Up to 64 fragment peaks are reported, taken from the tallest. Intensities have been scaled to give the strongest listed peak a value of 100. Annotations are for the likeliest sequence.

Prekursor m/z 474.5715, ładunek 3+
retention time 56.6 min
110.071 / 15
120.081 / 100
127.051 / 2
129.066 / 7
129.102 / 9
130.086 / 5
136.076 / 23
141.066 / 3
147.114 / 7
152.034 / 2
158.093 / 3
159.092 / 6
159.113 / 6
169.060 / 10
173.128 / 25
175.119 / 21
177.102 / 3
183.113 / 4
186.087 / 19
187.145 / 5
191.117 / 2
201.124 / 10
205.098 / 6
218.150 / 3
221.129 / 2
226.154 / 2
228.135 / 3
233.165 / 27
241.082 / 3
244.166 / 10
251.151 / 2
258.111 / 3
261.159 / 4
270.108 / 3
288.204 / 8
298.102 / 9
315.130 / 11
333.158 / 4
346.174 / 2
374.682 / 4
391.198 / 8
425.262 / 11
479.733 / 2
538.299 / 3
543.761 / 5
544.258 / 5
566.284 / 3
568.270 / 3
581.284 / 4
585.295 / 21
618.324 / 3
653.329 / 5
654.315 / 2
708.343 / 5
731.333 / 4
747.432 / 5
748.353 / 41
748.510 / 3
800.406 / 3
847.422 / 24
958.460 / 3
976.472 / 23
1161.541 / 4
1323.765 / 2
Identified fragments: 175.119 -> y1, 288.204 -> y2, 425.262 -> y3, 585.295 -> y4, 748.353 -> y5, 374.682 -> y5++, 847.422 -> y6, 976.472 -> y7, 1161.541 -> y9, 581.284 -> y9++, 261.159 -> b2, 158.093 -> y1-NH3, 568.270 -> y4-NH3, 731.333 -> y5-NH3, 958.460 -> y7-H2O, 479.733 -> y7-H2O++, 543.761 -> y8-H2O++, 544.258 -> y8-NH3++, 233.165 -> a2, 177.102 -> int FG-CO, 186.087 -> int GQ, 205.098 -> int FG, 251.151 -> int HL, 315.130 -> int GQE, 333.158 -> int FGQ, 110.071 -> immonium H, 120.081 -> immonium F, 136.076 -> immonium Y
Possible identities:
1. LFGQEVYC[Carbamidomethyl]HLR [0.99]
Modifications: carbamidomethylation on C8
Molecular formula: C64H96N18O17S
Backbone bonds with an ion: 8 of 10
Protein match: Cytosolic 10-formyltetrahydrofolate dehydrogenase (ALDH1L1, O75891)
Species: Homo sapiens
Neutral mass: 1420.693 Da
Specificity: one end was not made by the enzyme
Order not fixed by the main ion series: L1-F2, G3-Q4

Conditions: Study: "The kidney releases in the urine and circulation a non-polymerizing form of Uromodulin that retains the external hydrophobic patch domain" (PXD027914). Biological source: Homo sapiens. Conditions of this sample: material: urine; method: Orbitrap Exploris 480, FAIMS 3 compensation voltages, 180 min gradient. Peptides were generated by digestion with trypsin. Fragmentation type: HCD.